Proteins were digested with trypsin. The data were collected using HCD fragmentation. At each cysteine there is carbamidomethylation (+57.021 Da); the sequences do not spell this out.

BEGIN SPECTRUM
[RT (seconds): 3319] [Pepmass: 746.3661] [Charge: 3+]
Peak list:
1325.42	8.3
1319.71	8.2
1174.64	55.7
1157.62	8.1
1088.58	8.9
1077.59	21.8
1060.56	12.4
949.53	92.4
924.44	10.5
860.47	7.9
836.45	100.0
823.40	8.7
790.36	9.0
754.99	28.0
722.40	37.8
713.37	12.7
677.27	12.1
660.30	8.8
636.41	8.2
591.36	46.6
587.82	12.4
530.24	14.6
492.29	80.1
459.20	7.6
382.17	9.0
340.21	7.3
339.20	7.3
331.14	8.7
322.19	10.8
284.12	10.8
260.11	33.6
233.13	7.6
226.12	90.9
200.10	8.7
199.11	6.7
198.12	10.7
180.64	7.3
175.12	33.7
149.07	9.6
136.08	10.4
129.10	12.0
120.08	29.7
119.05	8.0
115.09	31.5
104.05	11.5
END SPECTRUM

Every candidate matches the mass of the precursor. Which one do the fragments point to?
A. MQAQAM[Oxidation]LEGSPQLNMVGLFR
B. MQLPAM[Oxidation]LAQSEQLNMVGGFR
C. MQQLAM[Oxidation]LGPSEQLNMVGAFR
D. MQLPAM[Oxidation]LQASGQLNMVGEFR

Pick A, MQAQAM[Oxidation]LEGSPQLNMVGLFR. Tally of matched b and y ions: 16 for A, 3 for B, 3 for C and 4 for D.

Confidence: 99%
Fragment annotation: 836.45 (y7) | 949.53 (y8) | 226.12 (int PQ) | 492.29 (y4) | 1174.64 (y10) | 591.36 (y5) | 722.40 (y6) | 175.12 (y1) | 260.11 (b2) | 120.08 (F immonium) | 1077.59 (y9) | 530.24 (b5) | 1060.56 (y9-NH3) | 587.82 (y10++) | 677.27 (b6) | 104.05 (M immonium) | 322.19 (y2) | 198.12 (int PQ-CO) | 790.36 (b7) | 331.14 (b3) | 200.10 (int QA) | 1157.62 (y10-NH3) | 459.20 (b4) | 339.20 (int PQL)